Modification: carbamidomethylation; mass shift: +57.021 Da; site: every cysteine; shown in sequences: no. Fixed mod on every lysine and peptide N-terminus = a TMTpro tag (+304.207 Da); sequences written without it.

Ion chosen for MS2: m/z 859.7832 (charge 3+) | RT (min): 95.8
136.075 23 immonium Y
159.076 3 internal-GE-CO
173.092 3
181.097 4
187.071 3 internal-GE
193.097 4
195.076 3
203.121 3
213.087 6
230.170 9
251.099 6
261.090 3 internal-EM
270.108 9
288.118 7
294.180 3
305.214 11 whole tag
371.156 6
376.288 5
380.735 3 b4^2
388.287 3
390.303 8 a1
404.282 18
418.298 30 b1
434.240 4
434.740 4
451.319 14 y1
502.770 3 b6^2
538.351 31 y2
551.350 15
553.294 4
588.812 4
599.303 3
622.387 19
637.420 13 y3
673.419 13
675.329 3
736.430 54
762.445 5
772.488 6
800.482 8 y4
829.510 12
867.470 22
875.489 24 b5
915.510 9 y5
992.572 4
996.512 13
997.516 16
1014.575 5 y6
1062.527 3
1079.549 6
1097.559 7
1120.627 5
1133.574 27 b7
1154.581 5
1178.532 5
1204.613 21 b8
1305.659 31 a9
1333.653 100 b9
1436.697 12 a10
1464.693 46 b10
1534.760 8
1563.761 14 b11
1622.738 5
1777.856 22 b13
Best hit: LRGEDEEAEMVVDYVSK [very high]
PTMs: only the fixed ones; Chemical formula: C99[13C]14H183N23[15N]4O38S; Theoretical neutral mass: 2576.3289 Da; Precursor mass error: -0.4 ppm; Explained intensity: 58%; Bond coverage: 14 of 16; Source protein: Mitochondrial 10-formyltetrahydrofolate dehydrogenase (Aldh1l2, Q8K009); Protein positions: 416-432; Species: Mus musculus; Neutral mass: 2576.328 Da

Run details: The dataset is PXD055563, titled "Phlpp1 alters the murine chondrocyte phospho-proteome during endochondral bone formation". The material is from Mus musculus. Recorded for this sample: material: chondrocytes; extract: total protein (unenriched); fraction: 06. The enzyme used for digestion was trypsin. The measurements were made on Orbitrap Fusion Lumos.